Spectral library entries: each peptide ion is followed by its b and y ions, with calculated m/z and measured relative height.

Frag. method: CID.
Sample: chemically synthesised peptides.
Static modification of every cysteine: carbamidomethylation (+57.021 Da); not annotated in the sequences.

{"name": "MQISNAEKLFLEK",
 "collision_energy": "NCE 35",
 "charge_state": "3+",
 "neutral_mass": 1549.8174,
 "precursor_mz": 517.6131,
 "moz": [147.113, 195.123, 260.106, 268.658, 276.155, 325.200, 373.190, 389.239, 389.247, 453.768, 489.287, 508.266, 536.308, 546.308, 574.265, 581.800, 589.824, 638.342, 645.302, 646.366, 649.392, 702.863, 710.396, 774.345, 777.487, 902.440, 906.529, 977.567, 1015.524, 1091.609, 1162.593, 1178.642, 1275.677, 1291.726],
 "h": [1, 1, 18, 1, 1, 1, 3, 2, 2, 1, 2, 4, 2, 2, 1, 1, 30, 2, 1, 100, 3, 4, 53, 1, 2, 1, 1, 1, 1, 1, 1, 1, 1, 1],
 "assignment": ["y1", "y3²⁺", "b2", "y4²⁺", "y2", "y5²⁺", "b3", "y3", "y6²⁺", "y7²⁺", "y8²⁺", "b9²⁺", "y4", "y9²⁺", "b5", "b10²⁺", "y10²⁺", "b11²⁺", "b6", "y11²⁺", "y5", "b12²⁺", "y12²⁺", "b7", "y6", "b8", "y7", "y8", "b9", "y9", "b10", "y10", "b11", "y11"]}

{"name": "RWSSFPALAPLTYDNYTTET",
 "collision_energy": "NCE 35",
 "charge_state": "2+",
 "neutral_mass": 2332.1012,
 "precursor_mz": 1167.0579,
 "moz": [350.156, 430.220, 451.203, 517.252, 557.296, 614.267, 664.320, 664.362, 728.310, 761.373, 803.407, 832.410, 843.337, 860.428, 941.960, 945.494, 1006.400, 1016.531, 1043.007, 1107.529, 1113.584, 1220.532, 1226.668, 1317.584, 1327.716, 1388.622, 1490.779, 1501.706, 1572.743, 1605.806, 1669.796, 1719.849, 1816.864, 1882.912, 1903.896, 1983.960, 1990.928],
 "h": [1, 1, 1, 2, 1, 1, 16, 16, 1, 1, 1, 8, 2, 1, 3, 38, 5, 100, 3, 29, 3, 1, 11, 63, 8, 26, 5, 5, 1, 4, 12, 2, 1, 3, 1, 1, 1],
 "assignment": ["y3", "b3", "y4", "b4", "b10²⁺", "y5", "b5", "b12²⁺", "y6", "b6", "b14²⁺", "b7", "y7", "b15²⁺", "b16²⁺", "b8", "y8", "b9", "b18²⁺", "b19²⁺", "b10", "y10", "b11", "y11", "b12", "y12", "b13", "y13", "y14", "b14", "y15", "b15", "y16", "b16", "y17", "b17", "y18"]}

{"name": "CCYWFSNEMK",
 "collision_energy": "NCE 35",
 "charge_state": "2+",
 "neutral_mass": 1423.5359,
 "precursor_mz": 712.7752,
 "moz": [278.153, 321.069, 378.173, 407.196, 471.213, 484.132, 521.239, 552.745, 608.271, 632.760, 670.211, 755.339, 817.280, 904.312, 941.419, 1018.355, 1104.482, 1147.397, 1264.513, 1278.438],
 "h": [8, 34, 1, 5, 1, 57, 14, 4, 58, 4, 26, 95, 21, 6, 100, 4, 99, 9, 3, 8],
 "assignment": ["y2", "b2", "y6²⁺", "y3", "y7²⁺", "b3", "y4", "y8²⁺", "y5", "y9²⁺", "b4", "y6", "b5", "b6", "y7", "b7", "y8", "b8", "y9", "b9"]}

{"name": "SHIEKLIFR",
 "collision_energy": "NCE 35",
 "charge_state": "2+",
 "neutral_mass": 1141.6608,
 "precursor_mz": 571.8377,
 "moz": [175.119, 225.098, 234.116, 298.164, 322.187, 338.182, 403.250, 411.248, 435.271, 459.792, 467.225, 484.782, 528.322, 548.355, 595.320, 676.450, 708.404, 805.493, 821.488, 918.577, 968.556, 1055.636],
 "h": [3, 66, 1, 1, 9, 41, 1, 1, 17, 6, 19, 1, 19, 32, 5, 39, 8, 89, 7, 100, 6, 1],
 "assignment": ["y1", "b2", "b4²⁺", "b5²⁺", "y2", "b3", "y6²⁺", "b7²⁺", "y3", "y7²⁺", "b4", "b8²⁺", "y8²⁺", "y4", "b5", "y5", "b6", "y6", "b7", "y7", "b8", "y8"]}

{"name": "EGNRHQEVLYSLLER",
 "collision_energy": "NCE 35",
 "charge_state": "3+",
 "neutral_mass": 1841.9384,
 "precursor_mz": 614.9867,
 "moz": [175.119, 209.126, 265.668, 301.114, 304.162, 309.184, 361.670, 390.716, 417.246, 426.191, 447.258, 457.215, 475.726, 496.792, 530.330, 532.268, 561.314, 594.274, 617.362, 625.343, 657.315, 693.872, 713.857, 722.333, 770.399, 771.923, 780.425, 828.944, 834.921, 851.375, 857.455, 893.509, 950.444, 992.578, 1063.528, 1121.620, 1249.679],
 "h": [2, 1, 1, 1, 4, 1, 12, 2, 51, 44, 1, 3, 67, 2, 21, 100, 2, 16, 4, 3, 16, 5, 3, 2, 8, 2, 98, 4, 9, 4, 2, 54, 3, 16, 4, 7, 1],
 "assignment": ["y1", "y3²⁺", "y4²⁺", "b3", "y2", "y5²⁺", "b6²⁺", "y6²⁺", "y3", "b7²⁺", "y7²⁺", "b4", "b8²⁺", "y8²⁺", "y4", "b9²⁺", "y9²⁺", "b5", "y5", "y10²⁺", "b11²⁺", "y11²⁺", "b12²⁺", "b6", "b13²⁺", "y12²⁺", "y6", "y13²⁺", "b14²⁺", "b7", "y14²⁺", "y7", "b8", "y8", "b9", "y9", "y10"]}

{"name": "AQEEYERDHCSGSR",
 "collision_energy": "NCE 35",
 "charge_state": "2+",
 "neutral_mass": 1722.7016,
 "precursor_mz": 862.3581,
 "moz": [319.172, 329.146, 406.204, 458.188, 487.715, 566.235, 579.744, 621.251, 633.768, 698.289, 703.276, 703.294, 731.786, 750.294, 762.810, 775.302, 818.321, 826.840, 906.395, 974.422, 1021.422, 1158.481, 1318.512, 1462.565, 1549.597],
 "h": [1, 1, 2, 1, 2, 4, 2, 1, 7, 11, 100, 100, 5, 3, 1, 4, 12, 2, 7, 3, 92, 3, 1, 1, 2],
 "assignment": ["y3", "b3", "y4", "b4", "y8²⁺", "y5", "b9²⁺", "b5", "y10²⁺", "y11²⁺", "b11²⁺", "y6", "b12²⁺", "b6", "y12²⁺", "b13²⁺", "y7", "y13²⁺", "b7", "y8", "b8", "b9", "b10", "b12", "b13"]}

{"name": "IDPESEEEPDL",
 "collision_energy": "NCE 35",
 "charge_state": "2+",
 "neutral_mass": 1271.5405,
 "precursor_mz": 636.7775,
 "moz": [229.118, 247.129, 326.171, 344.182, 455.214, 473.224, 542.246, 602.267, 671.288, 731.309, 800.331, 818.341, 929.373, 947.384, 1026.426, 1044.437, 1141.453, 1159.464],
 "h": [3, 11, 5, 82, 35, 68, 33, 39, 45, 33, 100, 34, 95, 1, 4, 4, 9, 1],
 "assignment": ["b2", "y2", "b3", "y3", "b4", "y4", "b5", "y5", "b6", "y6", "b7", "y7", "b8", "y8", "b9", "y9", "b10", "y10"]}